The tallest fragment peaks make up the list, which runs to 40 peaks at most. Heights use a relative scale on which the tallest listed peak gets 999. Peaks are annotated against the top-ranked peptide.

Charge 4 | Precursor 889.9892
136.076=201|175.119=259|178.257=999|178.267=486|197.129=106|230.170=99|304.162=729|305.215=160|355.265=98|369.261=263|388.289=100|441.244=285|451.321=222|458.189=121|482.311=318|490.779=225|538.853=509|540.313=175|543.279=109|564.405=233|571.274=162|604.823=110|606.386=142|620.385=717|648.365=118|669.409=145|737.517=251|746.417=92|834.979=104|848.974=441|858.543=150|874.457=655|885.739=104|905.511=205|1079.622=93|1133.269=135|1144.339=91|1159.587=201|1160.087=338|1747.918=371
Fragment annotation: 136.076 (imm. Y), 175.119 (y1+), 197.129 (internal PV), 304.162 (y2+), 305.215 (intact tag), 369.261 (b1++), 458.189 (internal PSGSE), 482.311 (b3++), 538.853 (b4++), 540.313 (y6++), 571.274 (internal PSGSEI), 604.823 (y7++), 620.385 (b5++), 737.517 (b1+), 848.974 (b10++), 874.457 (y12++), 885.739 (parent-NH3++++), 905.511 (b11++), 1159.587 (y18++), 1160.087 (y18++ isotope), 1747.918 (y12+)
Peptide: (+304.21)-K(+304.21)PELYPSGSEIPVVEDEEK(+304.21)VDER
Confidence in the match: 0.90
Modifications: a TMTpro tag on the N-terminus, a TMTpro tag on K1 and a TMTpro tag on K19
Formula: C139[13C]21H257N31[15N]6O52
Calculated monoisotopic mass: 3555.9130 Da
Error: +4.1 ppm
Cleavages seen: 10 of 22
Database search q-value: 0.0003
Measured neutral mass: 3555.928 Da

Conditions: Material from Mus musculus was analysed. Sample details: material: heart. Digestion of the proteins employed trypsin. Recorded with HCD fragmentation (instrument: Orbitrap Fusion Lumos).